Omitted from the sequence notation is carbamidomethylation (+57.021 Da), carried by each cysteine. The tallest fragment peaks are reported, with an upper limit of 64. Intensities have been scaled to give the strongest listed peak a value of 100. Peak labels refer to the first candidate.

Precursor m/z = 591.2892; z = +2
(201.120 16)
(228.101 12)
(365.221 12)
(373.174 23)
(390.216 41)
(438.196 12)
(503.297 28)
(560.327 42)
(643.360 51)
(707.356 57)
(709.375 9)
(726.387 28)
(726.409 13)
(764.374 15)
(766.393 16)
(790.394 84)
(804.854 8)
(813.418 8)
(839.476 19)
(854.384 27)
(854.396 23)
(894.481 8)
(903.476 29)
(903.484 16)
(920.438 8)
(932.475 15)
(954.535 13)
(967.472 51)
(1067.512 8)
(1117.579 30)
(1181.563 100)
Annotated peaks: [(390.216, "y3 +NTR"), (503.297, "y4 +I"), (560.327, "y5 +G"), (707.356, "y6 +M[+15.9949]"), (854.384, "y7 +M[+15.9949]"), (967.472, "y8 +L"), (643.360, "y6-CH4SO"), (790.394, "y7-CH4SO"), (903.476, "y8-CH4SO")]
Candidate: VDLM[+15.9949]M[+15.9949]GINTR
Estimated confidence: almost certain
Lower-ranked matches: none found
Molecular formula: C47H84N14O17S2
Matched intensity: 50%
Backbone bonds with an ion: 6 of 9
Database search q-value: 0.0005
Source protein: Hydroxysteroid dehydrogenase-like protein 2 (hsdl2, Q6PAY8)
Protein positions: 118-127
Species: Xenopus laevis
Measured neutral mass: 1180.564 Da
Order not fixed by the main ion series: V1-D2, N8-R10

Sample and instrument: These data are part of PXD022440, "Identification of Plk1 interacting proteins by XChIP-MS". Taxon: Xenopus laevis. Experimental condition: material: chromatin immunoprecipitate from sperm nuclei replicated in egg extract; extract: formaldehyde cross-linked chromatin immunoprecipitation, in-gel tryptic digest. For digestion, trypsin was used. The peptides were measured on TripleTOF 4600.